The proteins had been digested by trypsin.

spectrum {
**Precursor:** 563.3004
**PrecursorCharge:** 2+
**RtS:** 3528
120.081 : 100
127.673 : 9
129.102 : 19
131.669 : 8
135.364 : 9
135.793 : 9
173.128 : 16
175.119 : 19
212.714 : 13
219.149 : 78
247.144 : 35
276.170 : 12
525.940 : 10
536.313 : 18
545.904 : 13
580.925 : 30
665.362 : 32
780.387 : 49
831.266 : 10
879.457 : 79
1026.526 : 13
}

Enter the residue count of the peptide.
Length: 9 residues.

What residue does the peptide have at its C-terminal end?
The residue is arginine (R).

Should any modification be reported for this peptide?
No reportable modification.

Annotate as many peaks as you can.
120.081: immonium F
175.119: y1
219.149: a2
247.144: b2
276.170: y2
665.362: y5
780.387: y6
879.457: y7
1026.526: y8

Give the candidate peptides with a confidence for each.
VFVDEFITR - confident

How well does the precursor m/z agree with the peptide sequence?
theoretical_mz=563.3006; error=-0.3 ppm.

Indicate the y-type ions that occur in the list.
y1, y2, y5, y6, y7 and y8.